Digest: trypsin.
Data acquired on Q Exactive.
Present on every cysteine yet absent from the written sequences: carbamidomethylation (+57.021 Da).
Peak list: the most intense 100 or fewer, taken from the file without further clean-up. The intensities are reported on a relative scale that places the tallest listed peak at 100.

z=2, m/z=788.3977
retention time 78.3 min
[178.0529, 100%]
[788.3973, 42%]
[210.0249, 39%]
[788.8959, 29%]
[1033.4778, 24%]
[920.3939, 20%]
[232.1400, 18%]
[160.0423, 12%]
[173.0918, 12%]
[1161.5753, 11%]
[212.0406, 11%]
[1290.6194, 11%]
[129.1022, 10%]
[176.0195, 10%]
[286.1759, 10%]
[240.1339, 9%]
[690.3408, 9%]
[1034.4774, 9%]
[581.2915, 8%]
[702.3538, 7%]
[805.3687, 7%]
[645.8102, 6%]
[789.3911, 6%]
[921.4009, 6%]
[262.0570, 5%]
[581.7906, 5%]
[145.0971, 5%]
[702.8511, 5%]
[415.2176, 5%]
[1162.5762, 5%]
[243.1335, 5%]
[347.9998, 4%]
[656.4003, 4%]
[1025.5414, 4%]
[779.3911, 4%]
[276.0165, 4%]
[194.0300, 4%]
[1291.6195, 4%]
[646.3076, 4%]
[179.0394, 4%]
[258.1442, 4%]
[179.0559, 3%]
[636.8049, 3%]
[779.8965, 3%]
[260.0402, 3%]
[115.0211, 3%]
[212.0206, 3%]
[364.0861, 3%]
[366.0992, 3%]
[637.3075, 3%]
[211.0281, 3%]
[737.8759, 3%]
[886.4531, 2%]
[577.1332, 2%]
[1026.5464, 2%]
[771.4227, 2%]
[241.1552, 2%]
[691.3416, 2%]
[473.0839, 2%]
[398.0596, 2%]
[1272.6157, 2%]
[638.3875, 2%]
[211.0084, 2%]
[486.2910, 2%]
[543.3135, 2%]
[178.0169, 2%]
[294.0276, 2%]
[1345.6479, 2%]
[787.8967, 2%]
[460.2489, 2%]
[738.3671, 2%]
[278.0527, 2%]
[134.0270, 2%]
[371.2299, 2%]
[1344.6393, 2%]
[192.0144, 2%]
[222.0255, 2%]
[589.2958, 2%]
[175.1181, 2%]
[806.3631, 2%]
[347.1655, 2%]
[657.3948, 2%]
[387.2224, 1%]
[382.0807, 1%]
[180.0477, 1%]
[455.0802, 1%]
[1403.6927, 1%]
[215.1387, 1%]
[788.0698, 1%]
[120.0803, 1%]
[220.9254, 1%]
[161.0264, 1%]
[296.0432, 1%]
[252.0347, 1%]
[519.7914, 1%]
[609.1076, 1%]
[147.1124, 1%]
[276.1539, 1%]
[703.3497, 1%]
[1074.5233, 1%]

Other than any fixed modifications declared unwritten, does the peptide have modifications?
Yes, the following: deamidation on N12.

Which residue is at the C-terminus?
R, that is, arginine.

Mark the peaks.
y1: 175.1181
y2: 232.1400
y3: 347.1655
y4: 460.2489
y5: 589.2958
y6: 690.3408
y7: 805.3687
y8: 920.3939
y9: 1033.4778
y10: 1161.5753
y10(2+): 581.2915
y11: 1290.6194
y11(2+): 645.8102
y12: 1403.6927
y12(2+): 702.3538
y13(2+): 737.8759
b2: 173.0918
b3: 286.1759
b4: 415.2176
b5: 543.3135
b6: 656.4003
b7: 771.4227
b8: 886.4531
b12: 1344.6393
y11-H2O: 1272.6157
y11-H2O(2+): 636.8049
b6-H2O: 638.3875
a2: 145.0971
a4: 387.2224
parent-H2O(2+): 779.3911
parent(2+): 788.3973
internal-IEK: 371.2299
y10(2+) isotope: 581.7906
y11-H2O(2+) isotope: 637.3075
y11(2+) isotope: 646.3076
y6 isotope: 691.3416
y12(2+) isotope: 702.8511
y12(2+) 2nd isotope: 703.3497
parent-H2O(2+) isotope: 779.8965
parent(2+) isotope: 788.8959
parent(2+) 2nd isotope: 789.3911
y8 isotope: 921.4009
y9 isotope: 1034.4774
y10 isotope: 1162.5762
y11 isotope: 1291.6195
b12 isotope: 1345.6479

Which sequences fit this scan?
TAIEKLDDTELN[+0.9840]GR (near certain)

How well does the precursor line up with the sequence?
Theoretical m/z = 788.3967, thus error = +1.3 ppm.

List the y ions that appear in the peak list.
y1, y2, y3, y4, y5, y6, y7, y8, y9, y10, y11, y12 and y13.

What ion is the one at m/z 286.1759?
The peak at m/z 286.1759 is the ion b3, which here means the first 3 residues (TAI), charge 1+.

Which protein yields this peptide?
Serine-arginine protein 55 (B52, P26686), residues 171 to 184.